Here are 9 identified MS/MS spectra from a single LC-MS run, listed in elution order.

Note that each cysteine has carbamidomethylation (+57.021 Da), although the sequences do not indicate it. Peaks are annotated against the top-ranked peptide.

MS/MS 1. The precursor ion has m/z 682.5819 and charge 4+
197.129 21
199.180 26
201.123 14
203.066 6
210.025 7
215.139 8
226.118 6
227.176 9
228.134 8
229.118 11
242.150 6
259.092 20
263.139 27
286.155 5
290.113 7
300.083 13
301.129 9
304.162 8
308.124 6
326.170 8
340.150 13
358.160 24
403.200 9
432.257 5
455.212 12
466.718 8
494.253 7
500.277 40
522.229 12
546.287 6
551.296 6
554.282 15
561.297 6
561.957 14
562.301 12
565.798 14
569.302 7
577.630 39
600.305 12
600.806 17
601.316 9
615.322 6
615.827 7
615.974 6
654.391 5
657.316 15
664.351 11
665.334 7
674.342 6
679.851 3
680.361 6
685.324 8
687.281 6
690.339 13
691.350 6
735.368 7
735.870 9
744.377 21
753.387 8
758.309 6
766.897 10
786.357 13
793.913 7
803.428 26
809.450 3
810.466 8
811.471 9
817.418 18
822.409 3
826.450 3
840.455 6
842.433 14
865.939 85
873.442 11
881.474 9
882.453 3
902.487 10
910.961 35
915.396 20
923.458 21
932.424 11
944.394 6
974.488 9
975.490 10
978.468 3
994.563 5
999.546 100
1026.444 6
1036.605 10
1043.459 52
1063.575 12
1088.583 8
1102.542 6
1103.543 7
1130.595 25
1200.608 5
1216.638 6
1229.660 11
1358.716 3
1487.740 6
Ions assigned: 304.16 y2, 432.26 y3, 561.30 y4, 690.34 y5, 803.43 y6, 902.49 y7, 999.55 y8, 500.28 y8(2+), 1130.60 y9, 565.80 y9(2+), 1229.66 y10, 615.32 y10(2+), 1358.72 y11, 679.85 y11(2+), 1487.74 y12, 744.38 y12(2+), 793.91 y13(2+), 842.43 y14(2+), 561.96 y14(3+), 286.16 b2, 494.25 b4, 657.32 b5, 786.36 b6, 915.40 b7, 1043.46 b8, 522.23 b8(2+), 735.37 y12-H2O(2+), 735.87 y12-NH3(2+), 1026.44 b8-NH3, 326.17 internal PVE, 340.15 internal VEE-H2O, 358.16 internal VEE, 455.21 internal PVEE, 554.28 internal PVEEV, 685.32 internal PVEEVM, 562.30 y4 13C, 615.83 y10(2+) 13C
Best hit: VWAHYEEQPVEEVMPVLEEKER picked at isotope +1
Certainty: very likely, 90%
Could also be: -
Mods: none
Measured neutral mass: 2726.298 Da (M+1 peak)

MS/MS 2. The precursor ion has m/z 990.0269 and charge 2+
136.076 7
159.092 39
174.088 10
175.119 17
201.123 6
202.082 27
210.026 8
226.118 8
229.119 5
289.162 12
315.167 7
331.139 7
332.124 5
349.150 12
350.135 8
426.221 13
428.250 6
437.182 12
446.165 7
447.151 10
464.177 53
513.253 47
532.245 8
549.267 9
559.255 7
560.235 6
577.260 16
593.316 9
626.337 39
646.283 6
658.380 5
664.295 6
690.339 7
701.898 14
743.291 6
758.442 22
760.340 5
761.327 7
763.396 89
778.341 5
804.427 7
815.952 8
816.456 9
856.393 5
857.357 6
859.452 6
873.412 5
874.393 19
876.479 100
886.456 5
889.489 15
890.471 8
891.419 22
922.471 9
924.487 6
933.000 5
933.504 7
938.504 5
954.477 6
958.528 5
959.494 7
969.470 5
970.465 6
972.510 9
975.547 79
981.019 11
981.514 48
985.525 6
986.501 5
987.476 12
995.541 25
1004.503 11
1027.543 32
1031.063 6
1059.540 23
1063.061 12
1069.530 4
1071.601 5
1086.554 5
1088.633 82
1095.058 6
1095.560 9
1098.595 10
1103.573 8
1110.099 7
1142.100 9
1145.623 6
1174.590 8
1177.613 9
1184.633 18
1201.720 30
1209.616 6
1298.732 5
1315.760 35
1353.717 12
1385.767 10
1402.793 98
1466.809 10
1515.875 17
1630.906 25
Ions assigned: 175.12 y1, 289.16 y2, 426.22 y3, 513.25 y4, 626.34 y5, 763.40 y6, 876.48 y7, 975.55 y8, 1088.63 y9, 1201.72 y10, 1315.76 y11, 658.38 y11(2+), 1402.79 y12, 701.90 y12(2+), 1515.88 y13, 758.44 y13(2+), 1630.91 y14, 815.95 y14(2+), 889.49 y15(2+), 933.00 y16(2+), 202.08 b2, 349.15 b3, 464.18 b4, 577.26 b5, 664.30 b6, 778.34 b7, 891.42 b8, 1004.50 b9, 1103.57 b10, 1353.72 b12, 1466.81 b13, 859.45 y7-NH3, 958.53 y8-NH3, 1071.60 y9-NH3, 1298.73 y11-NH3, 1385.77 y12-NH3, 924.49 y16-NH3(2+), 331.14 b3-H2O, 332.12 b3-NH3, 446.17 b4-H2O, 447.15 b4-NH3, 559.26 b5-H2O, 560.24 b5-NH3, 646.28 b6-H2O, 873.41 b8-H2O, 874.39 b8-NH3, 986.50 b9-H2O, 987.48 b9-NH3, 1086.55 b10-NH3, 174.09 a2, 549.27 a5, 981.02 prec-H2O(2+), 981.51 prec-NH3(2+), 201.12 internal IS, 229.12 internal N[Deamidated]I, 315.17 internal ISN, 350.14 internal SFN[Deamidated], 428.25 internal ISNL, 816.46 y14(2+) 13C, 933.50 y16(2+) 13C
Best hit: NSFN[Deamidated]ISNLLVLHLSHNR
Certainty: near certain, 99%
Could also be: -
Mods: deamidation on N4
Measured neutral mass: 1978.039 Da

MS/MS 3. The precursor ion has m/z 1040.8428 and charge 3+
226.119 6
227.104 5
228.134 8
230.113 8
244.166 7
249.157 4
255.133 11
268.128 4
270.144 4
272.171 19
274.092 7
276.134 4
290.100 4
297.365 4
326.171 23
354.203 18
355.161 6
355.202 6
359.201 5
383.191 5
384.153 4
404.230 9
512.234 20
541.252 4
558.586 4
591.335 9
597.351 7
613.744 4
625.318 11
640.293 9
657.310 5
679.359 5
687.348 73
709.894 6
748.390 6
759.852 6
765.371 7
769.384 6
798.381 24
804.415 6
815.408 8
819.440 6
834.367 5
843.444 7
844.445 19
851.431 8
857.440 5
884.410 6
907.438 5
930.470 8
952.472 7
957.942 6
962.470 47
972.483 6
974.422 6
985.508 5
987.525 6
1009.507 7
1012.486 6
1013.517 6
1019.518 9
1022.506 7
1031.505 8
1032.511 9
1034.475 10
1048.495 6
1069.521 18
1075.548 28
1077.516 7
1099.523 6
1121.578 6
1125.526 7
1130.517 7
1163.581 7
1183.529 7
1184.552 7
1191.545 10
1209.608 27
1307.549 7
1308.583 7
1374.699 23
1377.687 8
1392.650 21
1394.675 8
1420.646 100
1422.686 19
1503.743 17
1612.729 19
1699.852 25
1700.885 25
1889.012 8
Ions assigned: 404.23 y3, 687.35 y6, 815.41 y7, 962.47 y8, 1075.55 y9, 1374.70 y12, 1503.74 y13, 1699.85 y15, 1209.61 y21(2+), 230.11 b2, 1307.55 b12, 1420.65 b13, 798.38 y7-NH3, 384.15 b4-H2O, 957.94 b18-NH3(2+), 1392.65 a13, 326.17 internal PVE, 355.16 internal PGEA, 383.19 internal PVEG, 512.23 internal PVEGE, 625.32 internal PVEGEL
Best hit: TQDGTAQGNRDYIPVEGELLFQPGEAWK picked at isotope +1
Certainty: very likely, 90%
Could also be: -
Mods: none
Measured neutral mass: 3119.507 Da (M+1 peak)

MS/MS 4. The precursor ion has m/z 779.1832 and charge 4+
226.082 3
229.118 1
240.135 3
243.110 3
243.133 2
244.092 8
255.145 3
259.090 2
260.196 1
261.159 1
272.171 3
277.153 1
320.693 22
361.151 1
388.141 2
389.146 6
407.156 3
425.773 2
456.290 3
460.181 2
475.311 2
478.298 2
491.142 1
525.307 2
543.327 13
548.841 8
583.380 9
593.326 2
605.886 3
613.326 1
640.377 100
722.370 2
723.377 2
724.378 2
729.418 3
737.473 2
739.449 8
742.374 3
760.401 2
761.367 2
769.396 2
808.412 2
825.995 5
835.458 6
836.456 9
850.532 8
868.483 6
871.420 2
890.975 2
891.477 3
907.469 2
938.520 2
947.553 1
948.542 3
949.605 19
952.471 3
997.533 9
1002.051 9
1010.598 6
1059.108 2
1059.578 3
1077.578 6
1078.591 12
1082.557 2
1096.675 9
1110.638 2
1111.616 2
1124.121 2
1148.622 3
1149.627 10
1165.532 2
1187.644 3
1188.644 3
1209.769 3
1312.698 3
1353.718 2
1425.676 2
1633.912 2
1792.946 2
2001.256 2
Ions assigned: 272.17 y2, 456.29 y4, 543.33 y5, 640.38 y6, 320.69 y6(2+), 739.45 y7, 868.48 y8, 997.53 y9, 952.47 y16(2+), 1082.56 y18(2+), 1188.64 y20(2+), 583.38 b5, 850.53 b8, 425.77 b8(2+), 949.61 b9, 475.31 b9(2+), 1096.68 b10, 548.84 b10(2+), 1209.77 b11, 1002.05 b17(2+), 1187.64 b20(2+), 255.15 y2-NH3, 525.31 y5-H2O, 229.12 internal EV, 243.11 internal NQ, 243.13 internal LE, 259.09 internal EE, 261.16 internal FL, 277.15 internal LY
Best hit: VLEKLPGLVFLYMEKNQLEEVPSALPR picked at isotope +1
Certainty: very likely, 90%
Could also be: -
Mods: none
Measured neutral mass: 3112.704 Da (M+1 peak)

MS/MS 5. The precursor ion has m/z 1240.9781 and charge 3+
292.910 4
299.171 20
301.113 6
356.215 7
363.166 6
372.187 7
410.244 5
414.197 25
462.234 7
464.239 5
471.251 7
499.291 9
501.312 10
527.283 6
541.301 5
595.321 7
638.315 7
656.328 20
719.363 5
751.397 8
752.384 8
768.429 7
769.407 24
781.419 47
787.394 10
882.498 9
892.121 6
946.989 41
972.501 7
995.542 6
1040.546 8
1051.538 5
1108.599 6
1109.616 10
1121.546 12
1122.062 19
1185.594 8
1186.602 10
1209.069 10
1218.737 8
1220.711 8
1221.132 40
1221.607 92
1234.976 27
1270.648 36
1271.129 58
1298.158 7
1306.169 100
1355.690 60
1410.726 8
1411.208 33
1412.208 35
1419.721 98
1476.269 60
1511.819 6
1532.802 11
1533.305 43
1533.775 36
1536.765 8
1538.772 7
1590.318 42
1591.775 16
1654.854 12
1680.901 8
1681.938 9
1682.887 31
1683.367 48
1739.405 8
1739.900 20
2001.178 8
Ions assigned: 501.31 y4, 1536.77 y12, 946.99 y15(2+), 1121.55 y18(2+), 1185.59 y19(2+), 1270.65 y21(2+), 1306.17 y22(2+), 1355.69 y23(2+), 1419.72 y24(2+), 1476.27 y25(2+), 1532.80 y26(2+), 1590.32 y27(2+), 1682.89 y29(2+), 1739.41 y30(2+), 356.22 b3, 541.30 b5, 656.33 b6, 769.41 b7, 882.50 b8, 1109.62 b10, 1410.73 y24-H2O(2+), 1411.21 y24-NH3(2+), 638.32 b6-H2O, 751.40 b7-H2O, 752.38 b7-NH3, 1234.98 prec-NH3(3+), 299.17 internal IGQ, 301.11 internal GQD, 363.17 internal AQY, 414.20 internal IGQD, 462.23 internal VAQY, 1533.31 y26(2+) 13C, 1739.90 y30(2+) 13C
Best hit: LEIGQDLIQVAVAQYADTVRPEFYFNTHPTKR picked at isotope +1
Certainty: very likely, 90%
Could also be: -
Mods: none
Measured neutral mass: 3719.912 Da (M+1 peak)

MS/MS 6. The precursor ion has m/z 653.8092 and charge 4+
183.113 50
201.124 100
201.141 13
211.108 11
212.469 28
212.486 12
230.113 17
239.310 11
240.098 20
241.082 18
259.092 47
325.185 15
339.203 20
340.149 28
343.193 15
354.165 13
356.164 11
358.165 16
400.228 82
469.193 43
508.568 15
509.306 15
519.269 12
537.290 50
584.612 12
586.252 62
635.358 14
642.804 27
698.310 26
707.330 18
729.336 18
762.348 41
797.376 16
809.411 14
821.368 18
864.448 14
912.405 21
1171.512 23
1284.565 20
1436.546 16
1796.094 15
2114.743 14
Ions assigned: 400.23 y3, 537.29 y4, 797.38 y6, 912.41 y7, 1171.51 y9, 586.25 y9(2+), 1284.57 y10, 642.80 y10(2+), 821.37 y13(2+), 358.17 b3, 729.34 b6, 698.31 y11-NH3(2+), 762.35 y12-NH3(2+), 211.11 b2-H2O, 340.15 b3-H2O, 469.19 b4-H2O, 201.12 a2, 230.11 internal TQ, 241.08 internal EE-H2O, 259.09 internal EE
Best hit: EVEELEQLTQQLMQDMEHPQR picked at isotope +1
Certainty: very likely, 90%
Could also be: -
Mods: none
Measured neutral mass: 2611.208 Da (M+1 peak)

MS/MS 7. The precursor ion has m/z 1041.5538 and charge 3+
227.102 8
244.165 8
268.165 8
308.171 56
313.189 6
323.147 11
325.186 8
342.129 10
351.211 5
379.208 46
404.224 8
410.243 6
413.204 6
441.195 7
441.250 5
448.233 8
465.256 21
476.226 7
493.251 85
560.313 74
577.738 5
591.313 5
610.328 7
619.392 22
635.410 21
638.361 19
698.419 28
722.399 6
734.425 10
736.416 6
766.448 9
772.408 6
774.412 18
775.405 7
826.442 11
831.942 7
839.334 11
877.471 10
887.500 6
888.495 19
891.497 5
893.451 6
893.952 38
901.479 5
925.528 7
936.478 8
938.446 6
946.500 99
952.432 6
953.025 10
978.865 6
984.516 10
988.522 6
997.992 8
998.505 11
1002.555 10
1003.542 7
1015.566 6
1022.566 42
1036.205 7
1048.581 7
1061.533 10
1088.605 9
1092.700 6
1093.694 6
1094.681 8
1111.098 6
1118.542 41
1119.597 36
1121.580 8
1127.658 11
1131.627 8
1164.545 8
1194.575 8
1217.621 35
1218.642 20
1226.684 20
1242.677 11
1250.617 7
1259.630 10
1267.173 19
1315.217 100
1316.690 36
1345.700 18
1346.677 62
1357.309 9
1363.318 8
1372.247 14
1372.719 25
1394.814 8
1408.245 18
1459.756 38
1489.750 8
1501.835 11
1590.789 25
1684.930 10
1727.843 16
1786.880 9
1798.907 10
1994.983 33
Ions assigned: 619.39 y5, 734.43 y6, 946.50 y8, 1061.53 y9, 1118.54 y10, 1217.62 y11, 1346.68 y12, 1459.76 y13, 1590.79 y14, 1727.84 y15, 1798.91 y16, 1994.98 y18, 997.99 y18(2+), 1111.10 y20(2+), 1315.22 y24(2+), 1372.25 y25(2+), 984.52 y27(3+), 308.17 b3, 379.21 b4, 493.25 b5, 901.48 b9, 1127.66 b11, 1394.81 b14, 766.45 b15(2+), 888.50 b17(2+), 953.03 b18(2+), 1002.56 b19(2+), 476.23 b5-NH3, 1022.57 b20-NH3(2+), 351.21 a4, 465.26 a5, 268.17 internal PVA, 323.15 internal HAN, 441.20 internal PDDL, 635.41 internal PPTLLL
Best hit: AVHANPPTLLLPVAHMLEVGDPDDLAFLR picked at isotope +1
Certainty: very likely, 90%
Could also be: -
Mods: none
Measured neutral mass: 3121.640 Da (M+1 peak)

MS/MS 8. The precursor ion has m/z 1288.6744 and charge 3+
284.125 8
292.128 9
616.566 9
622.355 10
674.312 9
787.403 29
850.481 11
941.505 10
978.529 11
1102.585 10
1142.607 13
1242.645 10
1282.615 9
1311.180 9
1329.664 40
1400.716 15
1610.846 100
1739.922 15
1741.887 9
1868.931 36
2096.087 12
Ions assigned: 622.36 y5, 850.48 y7, 978.53 y8, 1242.65 y10, 1329.66 y11, 1400.72 y12, 1610.85 y14, 1868.93 y16, 2096.09 y18, 787.40 b8, 1142.61 b11, 941.51 b18(2+), 1311.18 b25(2+), 284.13 internal PAD, 292.13 internal YQ
Best hit: IPADTFAALKNPNAMLVNLEEPLASTYQDILYQAK picked at isotope +1
Certainty: very likely, 90%
Could also be: -
Mods: none
Measured neutral mass: 3863.001 Da (M+1 peak)

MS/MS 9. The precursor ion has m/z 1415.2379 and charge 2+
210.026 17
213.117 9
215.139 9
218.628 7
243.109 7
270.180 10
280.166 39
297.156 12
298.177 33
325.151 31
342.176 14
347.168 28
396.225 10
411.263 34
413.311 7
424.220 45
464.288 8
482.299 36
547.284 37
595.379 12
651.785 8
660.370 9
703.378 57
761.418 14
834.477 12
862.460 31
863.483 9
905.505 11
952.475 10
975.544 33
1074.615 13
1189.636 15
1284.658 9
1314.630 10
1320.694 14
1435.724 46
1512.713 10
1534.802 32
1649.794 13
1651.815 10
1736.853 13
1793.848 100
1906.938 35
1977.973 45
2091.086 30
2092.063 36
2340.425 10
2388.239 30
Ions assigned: 347.17 y3, 547.28 y5, 660.37 y6, 761.42 y7, 862.46 y8, 975.54 y9, 1074.62 y10, 1189.64 y11, 1320.69 y12, 1435.72 y13, 1534.80 y14, 1649.79 y15, 1736.85 y16, 1793.85 y17, 1906.94 y18, 1977.97 y19, 2091.09 y20, 2388.24 y23, 243.11 b2, 342.18 b3, 1284.66 y25-H2O(2+), 325.15 b3-NH3, 424.22 b4-NH3, 834.48 b8-NH3, 905.51 b9-NH3, 215.14 internal LT, 280.17 internal VPT-H2O, 298.18 internal VPT, 411.26 internal PTVL, 482.30 internal PTVLA, 595.38 internal PTVLAL
Best hit: QNVVPTVLALGSDVDMDVLTTLSLGDR picked at isotope +1
Certainty: very likely, 90%
Could also be: -
Mods: none
Measured neutral mass: 2828.461 Da (M+1 peak)

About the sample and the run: The biological source of the sample is Homo sapiens. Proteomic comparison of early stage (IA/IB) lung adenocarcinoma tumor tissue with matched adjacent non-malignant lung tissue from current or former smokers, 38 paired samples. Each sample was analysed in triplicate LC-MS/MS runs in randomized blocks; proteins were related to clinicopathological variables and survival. Recorded for this sample: material: lung tissue; clinical group: lung adenocarcinoma tumor; method: nanoLC-MS/MS, Q Exactive Plus, data-dependent, label-free. The digestion used trypsin. Fragmentation: HCD.